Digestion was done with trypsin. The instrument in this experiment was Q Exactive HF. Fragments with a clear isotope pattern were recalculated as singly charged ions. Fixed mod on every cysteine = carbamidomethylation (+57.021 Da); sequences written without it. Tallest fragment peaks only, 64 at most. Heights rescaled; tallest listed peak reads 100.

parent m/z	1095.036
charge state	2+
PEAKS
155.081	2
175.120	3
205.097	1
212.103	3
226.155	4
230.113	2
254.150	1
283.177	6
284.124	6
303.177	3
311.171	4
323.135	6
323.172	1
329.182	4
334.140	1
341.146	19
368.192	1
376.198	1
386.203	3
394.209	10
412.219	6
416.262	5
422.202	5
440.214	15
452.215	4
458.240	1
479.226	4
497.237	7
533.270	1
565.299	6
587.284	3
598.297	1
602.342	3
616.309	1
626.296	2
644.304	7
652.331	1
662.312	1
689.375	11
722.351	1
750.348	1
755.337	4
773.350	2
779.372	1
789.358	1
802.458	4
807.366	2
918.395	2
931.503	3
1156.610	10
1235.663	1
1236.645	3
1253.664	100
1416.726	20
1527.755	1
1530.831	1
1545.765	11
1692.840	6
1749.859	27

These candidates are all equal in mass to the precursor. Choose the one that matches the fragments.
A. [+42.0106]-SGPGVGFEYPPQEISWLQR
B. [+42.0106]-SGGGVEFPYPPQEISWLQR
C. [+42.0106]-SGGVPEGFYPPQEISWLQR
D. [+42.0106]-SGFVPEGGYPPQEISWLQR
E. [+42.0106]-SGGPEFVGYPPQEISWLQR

A = [+42.0106]-SGPGVGFEYPPQEISWLQR.

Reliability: 0.99
Identified fragments: 155.081 is int. GP, 175.120 is y1, 205.097 is int. GF, 212.103 is int. GPG, 254.150 is int. PGV, 284.124 is b3, 303.177 is y2, 311.171 is int. GPGV, 323.135 is b4-H2O, 323.172 is int. PPQ, 334.140 is int. GFE, 341.146 is b4, 412.219 is a5, 416.262 is y3, 422.202 is b5-H2O, 440.214 is b5, 452.215 is int. PPQE, 458.240 is int. PGVGF, 479.226 is b6-H2O, 497.237 is b6, 565.299 is int. PPQEI, 587.284 is int. PGVGFE, 602.342 is y4, 616.309 is a7, 626.296 is b7-H2O, 644.304 is b7, 652.331 is int. PPQEIS, 689.375 is y5, 755.337 is b8-H2O, 773.350 is b8, 802.458 is y6, 918.395 is b9-H2O, 931.503 is y7, 1156.610 is y9, 1235.663 is y10-H2O, 1236.645 is y10-NH3, 1253.664 is y10, 1416.726 is y11, 1527.755 is y12-H2O, 1545.765 is y12, 1692.840 is y13, 1749.859 is y14